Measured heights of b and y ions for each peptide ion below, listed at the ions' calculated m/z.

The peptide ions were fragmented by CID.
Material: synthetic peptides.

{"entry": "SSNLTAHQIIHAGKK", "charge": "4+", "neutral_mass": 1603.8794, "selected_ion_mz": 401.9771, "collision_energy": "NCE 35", "mz": [138.108,147.113,166.618,175.071,180.780,202.137,218.475,256.169,270.666,275.208,289.114,327.208,332.229,344.542,356.175,368.221,383.750,401.903,402.198,403.266,420.204,425.226,439.598,447.780,476.746,477.612,486.932,503.246,506.623,516.309,533.288,540.325,551.828,574.283,602.352,653.409,658.893,711.342,715.915,766.493,839.401,894.552,952.485], "intensity": [0.01,0.07,0.01,0.09,0.01,0.01,0.01,0.01,0.01,0.01,0.02,0.01,0.01,0.03,0.01,0.03,0.06,0.01,0.01,0.01,0.01,0.01,0.20,0.02,0.01,1.00,0.05,0.01,0.25,0.04,0.01,0.01,0.04,0.01,0.11,0.01,0.01,0.01,0.01,0.01,0.01,0.01,0.01], "assignment": ["y2++","y1","y3++","b2","y5+++","y4++","y6+++","y7+++","y5++","y2","b3","y6++","y3","y9+++","b7++","y10+++","y7++","y11+++","b4","y4","b8++","b12+++","y12+++","y8++","b9++","y13+++","b14+++","b5","y14+++","y9++","b10++","y5","y10++","b6","y11++","y6","y12++","b7","y13++","y7","b8","y8","b9"]}

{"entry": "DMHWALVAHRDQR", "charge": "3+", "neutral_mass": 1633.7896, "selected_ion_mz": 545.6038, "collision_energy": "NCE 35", "mz": [175.119,247.075,303.178,321.129,356.186,384.134,391.704,418.204,427.205,441.239,462.723,497.781,531.253,533.299,570.213,574.306,609.303,626.339,641.250,666.817,694.868,711.365,730.846,754.334,760.389,782.402,853.403,881.470,924.440,1061.499], "intensity": [0.06,0.02,0.53,0.01,0.03,0.25,0.03,0.07,0.01,0.08,0.02,0.15,0.05,0.86,0.35,0.01,0.07,0.90,0.07,1.00,0.59,0.02,0.01,0.04,0.03,0.01,0.02,0.01,0.02,0.01], "assignment": ["y1","b2","y2","b5++","y5++","b3","y6++","y3","b7++","y7++","b8++","y8++","b9++","y9++","b4","y4","b10++","y10++","b5","b11++","y11++","y5","b12++","b6","y12++","y6","b7","y7","b8","b9"]}

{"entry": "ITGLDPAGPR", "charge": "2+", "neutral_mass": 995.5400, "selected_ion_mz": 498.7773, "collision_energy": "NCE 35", "mz": [175.119,215.139,249.145,272.160,272.172,306.659,329.193,363.201,385.245,391.711,400.230,442.235,497.283,500.271,597.324,612.310,668.361,725.383,725.394,782.416,822.436,883.463], "intensity": [0.01,0.25,0.01,0.08,0.08,0.01,0.05,0.01,0.11,0.03,0.02,0.24,0.01,0.01,0.01,0.43,0.03,0.07,0.07,1.00,0.01,0.13], "assignment": ["y1","b2","y5++","b3","y2","y6++","y3","y7++","b4","y8++","y4","y9++","y5","b5","b6","y6","b7","b8","y7","y8","b9","y9"]}

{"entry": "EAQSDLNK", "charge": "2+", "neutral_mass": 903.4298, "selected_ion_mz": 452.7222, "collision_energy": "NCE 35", "mz": [147.113,201.087,245.137,261.156,329.146,352.682,374.240,388.201,416.178,489.267,531.205,576.299,644.289,704.357,758.332,775.394], "intensity": [0.16,0.13,0.02,0.31,0.06,0.37,0.33,0.08,0.06,0.34,0.05,1.00,0.05,0.17,0.05,0.03], "assignment": ["y1","b2","y4++","y2","b3","y6++","y3","y7++","b4","y4","b5","y5","b6","y6","b7","y7"]}

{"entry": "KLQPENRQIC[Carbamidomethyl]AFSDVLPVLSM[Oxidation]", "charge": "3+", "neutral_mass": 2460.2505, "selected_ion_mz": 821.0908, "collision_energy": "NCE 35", "mz": [253.085,298.674,355.695,366.169,370.245,433.746,465.238,467.298,554.317,562.291,596.340,634.332,669.851,675.375,710.383,774.443,786.901,844.415,866.484,876.445,889.470,893.949,933.466,950.491,976.502,994.543,999.017,1046.514,1105.094,1107.627,1110.543,1123.570,1148.609,1194.608,1267.658,1338.695,1354.638,1467.722,1786.891], "intensity": [0.05,0.01,0.01,0.06,0.01,0.01,0.01,0.01,0.01,0.31,0.01,0.01,0.02,0.06,0.01,0.01,0.02,0.02,0.01,0.01,0.01,0.16,0.01,1.00,0.01,0.01,0.01,0.01,0.56,0.01,0.01,0.01,0.24,0.01,0.01,0.01,0.01,0.01,0.01], "assignment": ["y2","b5++","b6++","y3","b3","b7++","y4","b4","b9++","y5","b5","b10++","b11++","y6","b6","y7","b13++","b14++","b7","y15++","y8","b15++","y16++","b16++","y9","b8","b17++","y18++","b19++","b9","y19++","y10","b20++","y11","b10","b11","y12","y13","b15"]}

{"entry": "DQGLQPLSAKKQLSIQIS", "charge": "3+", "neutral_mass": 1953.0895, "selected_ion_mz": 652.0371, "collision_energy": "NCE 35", "mz": [219.134,244.093,301.114,347.193,414.198,460.277,542.257,547.309,558.343,601.859,639.310,658.401,660.393,704.401,706.927,747.917,752.394,770.956,788.451,804.459,827.499,839.426,856.009,868.489,910.463,916.546,925.031,1038.558,1044.641,1166.653,1315.794,1407.795], "intensity": [0.01,0.07,0.04,0.01,0.03,0.01,0.04,0.01,0.01,0.03,0.03,0.01,0.01,0.02,0.15,0.02,0.01,0.12,0.01,0.06,0.07,0.01,1.00,0.20,0.01,0.02,0.12,0.01,0.01,0.01,0.01,0.01], "assignment": ["y2","b2","b3","y3","b4","y4","b5","y5","y10++","y11++","b6","y12++","y6","b13++","y13++","b14++","b7","y14++","y7","b15++","y15++","b8","y16++","b16++","b9","y8","b17++","b10","y9","b11","y12","b13"]}

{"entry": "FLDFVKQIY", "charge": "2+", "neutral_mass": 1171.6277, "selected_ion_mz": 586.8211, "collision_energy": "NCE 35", "mz": [182.081,261.160,276.163,295.165,375.713,376.187,399.231,423.224,439.742,496.284,513.287,523.255,551.319,622.324,650.387,750.419,797.456,878.477,912.483,991.561,1025.567], "intensity": [0.23,0.16,0.01,0.07,0.01,0.49,0.01,0.05,0.15,0.54,0.01,0.10,0.28,0.27,0.20,0.06,0.15,0.38,0.56,1.00,0.01], "assignment": ["y1","b2","y4++","y2","b6++","b3","y6++","y3","b7++","b8++","y8++","b4","y4","b5","y5","b6","y6","b7","y7","b8","y8"]}

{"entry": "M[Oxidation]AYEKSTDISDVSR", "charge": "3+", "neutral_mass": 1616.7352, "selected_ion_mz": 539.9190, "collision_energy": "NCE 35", "mz": [175.119,181.113,219.080,238.627,262.151,282.143,320.144,338.685,361.219,363.660,382.143,396.198,414.184,446.722,471.697,476.246,490.238,511.186,528.239,554.286,563.278,571.755,618.807,629.269,639.281,676.362,678.803,700.339,722.319,726.313,735.857,791.389,827.360,892.437,942.387,979.469,1055.471,1107.564,1142.503,1257.530], "intensity": [0.02,0.01,0.10,0.01,0.07,0.06,0.01,0.07,0.23,0.01,0.09,0.02,0.03,0.02,0.41,0.35,0.02,0.09,0.41,0.07,1.00,0.13,0.21,0.12,0.02,0.16,0.05,0.71,0.04,0.04,0.18,0.10,0.03,0.01,0.19,0.02,0.04,0.01,0.01,0.01], "assignment": ["y1","y3++","b2","y4++","y2","y5++","b5++","y6++","y3","b6++","b3","y7++","b7++","y8++","b8++","y4","y9++","b4","b9++","y10++","y5","b10++","y11++","b11++","b5","y6","b12++","y12++","b13++","b6","y13++","y7","b7","y8","b8","y9","b9","y10","b10","b11"]}

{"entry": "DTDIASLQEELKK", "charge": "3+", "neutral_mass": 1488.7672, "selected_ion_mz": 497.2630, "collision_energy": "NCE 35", "mz": [147.113,217.082,259.171,275.208,323.692,332.109,387.721,388.292,444.263,445.193,487.779,516.230,517.334,523.298,579.840,603.262,637.354,646.377,672.338,687.877,716.346,774.436,844.405,887.520,973.447,974.552,1215.574], "intensity": [0.06,0.09,0.06,0.08,0.14,0.62,0.09,0.15,0.32,0.14,0.65,0.12,0.07,0.43,0.39,0.15,1.00,0.12,0.47,0.08,0.06,0.03,0.01,0.05,0.02,0.01,0.01], "assignment": ["y1","b2","y4++","y2","y5++","b3","y6++","y3","y7++","b4","y8++","b5","y4","y9++","y10++","b6","y11++","y5","b12++","y12++","b7","y6","b8","y7","b9","y8","b11"]}

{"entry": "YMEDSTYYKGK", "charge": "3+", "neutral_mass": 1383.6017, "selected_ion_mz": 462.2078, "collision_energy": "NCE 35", "mz": [147.113,166.618,204.134,248.150,295.111,329.682,332.229,380.205,423.721,424.154,481.235,495.293,539.181,545.756,591.245,611.276,619.755,626.213,658.356,727.260,759.404,846.436,890.324,961.463,1053.387,1090.505], "intensity": [0.01,0.01,0.01,0.01,0.09,0.02,0.01,0.01,0.09,0.09,0.08,0.04,0.01,1.00,0.01,0.21,0.01,0.01,0.04,0.01,0.01,0.01,0.01,0.01,0.01,0.01], "assignment": ["y1","y3++","y2","y4++","b2","y5++","y3","y6++","y7++","b3","y8++","y4","b4","y9++","b9++","y10++","b10++","b5","y5","b6","y6","y7","b7","y8","b8","y9"]}

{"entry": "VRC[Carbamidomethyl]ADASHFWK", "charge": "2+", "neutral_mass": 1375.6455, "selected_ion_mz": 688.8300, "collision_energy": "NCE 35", "mz": [256.177,333.192,337.158,380.674,388.198,416.207,449.203,480.261,481.230,487.245,522.738,561.245,602.271,615.777,617.319,673.309,704.352,760.341,775.389,890.416,897.400,961.453,1044.468,1121.483,1230.547], "intensity": [0.03,0.27,0.02,0.01,0.02,0.06,0.38,0.29,0.05,0.19,0.96,0.09,1.00,0.70,0.10,0.35,0.07,0.15,0.63,0.03,0.46,0.10,0.81,0.10,0.12], "assignment": ["b2","y2","b6++","b7++","y6++","b3","b8++","y3","y8++","b4","b9++","y9++","b5","b10++","y4","b6","y5","b7","y6","y7","b8","y8","b9","y9","b10"]}

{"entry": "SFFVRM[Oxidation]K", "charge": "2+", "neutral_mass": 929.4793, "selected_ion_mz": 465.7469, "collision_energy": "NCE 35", "mz": [147.113,235.108,275.163,294.148,319.176,348.697,382.176,392.694,422.231,450.249,481.245,549.318,637.346,696.386,784.381,843.455], "intensity": [0.02,0.35,0.01,0.04,0.01,0.96,0.19,0.01,0.17,0.26,0.02,0.46,0.08,1.00,0.08,0.01], "assignment": ["y1","b2","y4++","y2","b5++","y5++","b3","b6++","y6++","y3","b4","y4","b5","y5","b6","y6"]}

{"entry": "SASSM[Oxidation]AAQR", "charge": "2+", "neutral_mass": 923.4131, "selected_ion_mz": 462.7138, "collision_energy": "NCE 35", "mz": [159.076,175.119,223.130,246.108,296.647,303.178,333.140,340.163,374.215,383.679,419.198,445.252,480.176,551.213,592.287,622.250,679.319,750.309,766.351,837.388], "intensity": [0.12,0.18,0.01,0.06,0.06,0.19,0.02,0.03,0.32,1.00,0.09,0.81,0.06,0.08,0.17,0.07,0.17,0.09,0.34,0.01], "assignment": ["b2","y1","y4++","b3","y5++","y2","b4","y6++","y3","y7++","y8++","y4","b5","b6","y5","b7","y6","b8","y7","y8"]}